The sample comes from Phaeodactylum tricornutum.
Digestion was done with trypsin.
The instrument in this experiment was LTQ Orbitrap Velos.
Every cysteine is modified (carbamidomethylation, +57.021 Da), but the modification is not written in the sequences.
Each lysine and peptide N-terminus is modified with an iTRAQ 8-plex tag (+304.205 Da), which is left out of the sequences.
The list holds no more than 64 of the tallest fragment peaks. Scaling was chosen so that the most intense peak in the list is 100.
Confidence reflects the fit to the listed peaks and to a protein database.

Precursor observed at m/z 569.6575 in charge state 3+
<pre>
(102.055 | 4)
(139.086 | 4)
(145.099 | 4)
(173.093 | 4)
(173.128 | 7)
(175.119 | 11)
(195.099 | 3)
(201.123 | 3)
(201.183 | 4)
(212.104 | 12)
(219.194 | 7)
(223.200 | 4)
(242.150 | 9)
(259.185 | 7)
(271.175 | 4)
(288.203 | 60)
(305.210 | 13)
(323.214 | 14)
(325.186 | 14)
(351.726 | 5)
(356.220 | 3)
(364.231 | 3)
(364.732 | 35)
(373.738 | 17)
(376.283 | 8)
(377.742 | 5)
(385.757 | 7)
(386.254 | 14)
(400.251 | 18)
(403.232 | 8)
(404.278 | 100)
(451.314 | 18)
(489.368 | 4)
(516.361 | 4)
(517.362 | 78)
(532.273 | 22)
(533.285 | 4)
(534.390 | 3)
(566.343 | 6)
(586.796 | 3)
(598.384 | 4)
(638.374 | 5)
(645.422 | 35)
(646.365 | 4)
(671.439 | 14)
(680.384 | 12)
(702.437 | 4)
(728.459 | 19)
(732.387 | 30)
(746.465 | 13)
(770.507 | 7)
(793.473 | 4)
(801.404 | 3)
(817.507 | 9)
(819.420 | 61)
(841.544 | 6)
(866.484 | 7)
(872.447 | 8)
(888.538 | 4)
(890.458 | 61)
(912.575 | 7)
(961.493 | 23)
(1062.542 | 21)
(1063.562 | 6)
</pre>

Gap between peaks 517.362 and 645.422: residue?
The residue matching the gap of 128.060 is glutamine (Q), residue mass 128.059.

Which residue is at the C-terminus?
Arginine [R].

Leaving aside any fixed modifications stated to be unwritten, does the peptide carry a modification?
No modifications to list.

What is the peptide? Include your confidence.
VLQTAASSIEDLR - 99%

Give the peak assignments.
175.119	y(1)
288.203	y(2)
403.232	y(3)
532.273	y(4)
732.387	y(6)
819.420	y(7)
890.458	y(8)
961.493	y(9)
1062.542	y(10)
404.278	b(1)
517.362	b(2)
645.422	b(3)
746.465	b(4)
817.507	b(5)
888.538	b(6)
271.175	y(2)-17
801.404	y(7)-18
872.447	y(8)-18
586.796	y(11)-18^2+
728.459	b(4)-18
376.283	a(1)
489.368	a(2)
173.093	internal TA
173.128	internal SI-28
201.123	internal SI
242.150	internal LQ
102.055	immonium E
305.210	cleaved tag

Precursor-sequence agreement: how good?
The computed m/z is 569.6578; the error is therefore -0.6 ppm.

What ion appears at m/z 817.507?
You are looking at b(5) at m/z 817.507, which corresponds to the first 5 residues (VLQTA), charge 1+.